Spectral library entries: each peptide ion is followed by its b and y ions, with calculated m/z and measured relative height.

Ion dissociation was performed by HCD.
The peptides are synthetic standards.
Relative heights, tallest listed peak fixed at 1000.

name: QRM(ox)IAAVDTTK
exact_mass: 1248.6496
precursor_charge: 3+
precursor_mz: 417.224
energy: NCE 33
mz_values: [147.113, 175.108, 216.605, 248.160, 273.147, 285.167, 308.665, 349.208, 432.202, 464.235, 545.286, 563.304, 616.324, 634.341, 687.361, 705.378]
intensity_values: [356, 31, 400, 497, 141, 270, 82, 514, 865, 746, 643, 493, 250, 1000, 193, 240]
label: ["y1", "y3(2+)", "b3(2+)", "y2", "b4(2+)", "b2", "b5(2+)", "y3", "b3", "y4", "b4", "y5", "b5", "y6", "b6", "y7"]

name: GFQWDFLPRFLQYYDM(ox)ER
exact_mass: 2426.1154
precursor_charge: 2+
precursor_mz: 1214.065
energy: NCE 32
mz_values: [175.119, 205.097, 304.162, 333.156, 451.197, 519.235, 566.224, 634.262, 729.287, 767.361, 781.330, 823.903, 892.351, 894.414, 897.438, 954.951, 1020.409, 1047.991, 1112.020, 1133.493, 1185.554, 1280.562, 1294.637, 1407.721, 1436.663, 1535.779, 1698.843, 1861.906, 1976.933]
intensity_values: [1000, 166, 180, 355, 715, 58, 46, 110, 32, 126, 153, 47, 37, 140, 837, 43, 25, 13, 25, 26, 14, 30, 32, 55, 11, 70, 48, 30, 425]
label: ["y1", "b2", "y2", "b3", "y3", "b4", "y4", "b5", "y5", "y11(2+)", "b6", "y12(2+)", "y6", "b7", "y13(2+)", "y14(2+)", "y7", "y15(2+)", "y16(2+)", "y8", "y17(2+)", "y9", "b10", "b11", "y10", "b12", "b13", "b14", "b15"]

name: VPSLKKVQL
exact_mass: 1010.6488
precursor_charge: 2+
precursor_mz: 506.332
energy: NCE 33
mz_values: [132.102, 197.128, 260.160, 284.160, 308.213, 327.221, 359.229, 364.755, 376.755, 397.245, 408.271, 440.784, 456.797, 487.324, 525.340, 615.419, 653.434, 728.503, 752.503, 815.535, 880.561, 912.588]
intensity_values: [14, 61, 26, 19, 3, 5, 10, 9, 3, 9, 92, 22, 1000, 64, 10, 90, 56, 63, 17, 178, 3, 76]
label: ["y1", "b2", "y2", "b3", "y5(2+)", "b6(2+)", "y3", "y6(2+)", "b7(2+)", "b4", "y7(2+)", "b8(2+)", "y8(2+)", "y4", "b5", "y5", "b6", "y6", "b7", "y7", "b8", "y8"]

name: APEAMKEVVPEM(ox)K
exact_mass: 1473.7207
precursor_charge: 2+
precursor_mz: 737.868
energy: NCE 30
mz_values: [147.113, 169.097, 294.148, 298.140, 369.177, 423.191, 424.215, 488.263, 500.217, 520.244, 589.301, 591.297, 619.312, 628.312, 653.823, 664.815, 702.349, 718.380, 757.355, 847.423, 856.423, 955.492, 975.518, 1052.544, 1106.558, 1177.596, 1181.587, 1306.638, 1328.622]
intensity_values: [67, 110, 273, 219, 189, 29, 90, 21, 155, 1000, 67, 21, 147, 88, 50, 16, 278, 63, 108, 138, 235, 676, 146, 19, 78, 60, 107, 55, 16]
label: ["y1", "b2", "y2", "b3", "b4", "y3", "y7(2+)", "y8(2+)", "b5", "y4", "y10(2+)", "b11(2+)", "y5", "b6", "y11(2+)", "b12(2+)", "y12(2+)", "y6", "b7", "y7", "b8", "b9", "y8", "b10", "y9", "y10", "b11", "y11", "b12"]

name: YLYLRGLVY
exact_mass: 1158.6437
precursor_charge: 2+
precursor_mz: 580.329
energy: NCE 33
mz_values: [182.081, 277.155, 281.150, 355.205, 383.716, 440.218, 442.255, 553.302, 607.356, 709.403, 720.440, 766.425, 879.509, 883.504, 978.577, 996.588]
intensity_values: [235, 196, 85, 1, 8, 22, 3, 3, 72, 29, 213, 51, 236, 1000, 158, 146]
label: ["y1", "b2", "y2", "b5(2+)", "b6(2+)", "b3", "y7(2+)", "b4", "y5", "b5", "y6", "b6", "b7", "y7", "b8", "y8"]

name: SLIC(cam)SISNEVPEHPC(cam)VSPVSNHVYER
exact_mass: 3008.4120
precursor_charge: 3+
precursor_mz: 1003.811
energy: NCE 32
mz_values: [175.119, 201.123, 314.207, 467.225, 474.238, 550.778, 561.270, 566.293, 594.294, 703.352, 723.843, 772.370, 840.899, 904.427, 905.420, 953.947, 955.443, 1003.496, 1068.002, 1100.548, 1125.024, 1168.540, 1187.580, 1225.082, 1268.598, 1286.649, 1348.613, 1446.679, 1543.732, 1906.886, 1909.878]
intensity_values: [358, 1000, 388, 194, 125, 83, 106, 85, 58, 159, 50, 225, 167, 127, 101, 875, 277, 314, 58, 339, 115, 389, 401, 90, 138, 115, 73, 75, 772, 162, 52]
label: ["y1", "b2", "b3", "y3", "b4", "y9(2+)", "b5", "y4", "y10(2+)", "y5", "y12(2+)", "y13(2+)", "y14(2+)", "y7", "y15(2+)", "y16(2+)", "b17(2+)", "y8", "y18(2+)", "y9", "y19(2+)", "y20(2+)", "y10", "y21(2+)", "y22(2+)", "y11", "y23(2+)", "y12", "y13", "y16", "b17"]

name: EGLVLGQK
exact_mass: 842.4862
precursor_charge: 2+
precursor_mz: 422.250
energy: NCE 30
mz_values: [147.113, 187.071, 223.142, 272.676, 275.171, 300.155, 332.193, 399.224, 445.277, 544.345, 657.429, 714.451]
intensity_values: [195, 167, 3, 35, 95, 112, 805, 16, 1000, 378, 63, 68]
label: ["y1", "b2", "y4(2+)", "y5(2+)", "y2", "b3", "y3", "b4", "y4", "y5", "y6", "y7"]

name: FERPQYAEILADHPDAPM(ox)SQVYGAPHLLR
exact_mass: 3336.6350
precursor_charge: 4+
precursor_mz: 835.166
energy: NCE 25
mz_values: [175.119, 269.677, 288.203, 318.203, 353.722, 382.232, 401.287, 433.219, 446.719, 463.764, 511.241, 513.298, 538.346, 567.783, 577.327, 589.966, 618.632, 620.844, 624.325, 635.399, 635.653, 650.983, 658.331, 659.843, 699.995, 706.436, 717.357, 729.005, 742.888, 763.457, 771.692, 778.406, 785.886, 804.714, 821.394, 835.920, 859.069, 878.076, 884.446, 891.926, 892.431, 901.755, 926.521, 927.444, 969.148, 975.971, 979.792, 1010.489, 1017.487, 1021.474, 1025.589, 1046.007, 1049.489, 1055.182, 1093.005, 1102.549, 1134.558, 1153.648, 1157.034, 1206.568, 1240.680, 1247.642, 1288.100, 1318.679, 1352.129, 1433.706, 1570.765]
intensity_values: [17, 3, 11, 46, 9, 23, 10, 4, 6, 91, 10, 23, 5, 25, 9, 3, 8, 19, 20, 128, 9, 10, 2, 8, 56, 29, 5, 55, 8, 173, 37, 5, 31, 71, 4, 1000, 3, 12, 23, 22, 30, 5, 255, 176, 2, 7, 10, 3, 11, 16, 74, 3, 89, 9, 31, 7, 12, 6, 71, 57, 9, 3, 7, 3, 10, 8, 4]
label: ["y1", "y4(2+)", "y2", "y5(2+)", "y6(2+)", "y7(2+)", "y3", "b3", "b7(2+)", "y8(2+)", "b8(2+)", "y9(2+)", "y4", "b9(2+)", "y10(2+)", "y16(3+)", "b16(3+)", "y11(2+)", "b10(2+)", "y5", "y17(3+)", "b17(3+)", "b5", "b11(2+)", "b18(3+)", "y6", "b12(2+)", "b19(3+)", "y13(2+)", "y7", "b20(3+)", "y14(2+)", "b13(2+)", "b21(3+)", "b6", "y15(2+)", "b22(3+)", "b23(3+)", "y16(2+)", "b15(2+)", "b7", "b24(3+)", "y8", "b16(2+)", "y26(3+)", "b17(2+)", "b26(3+)", "y18(2+)", "b27(3+)", "b8", "y9", "y19(2+)", "b18(2+)", "b28(3+)", "b19(2+)", "y20(2+)", "b9", "y10", "b20(2+)", "b21(2+)", "y11", "b10", "b22(2+)", "b11", "b24(2+)", "b12", "b13"]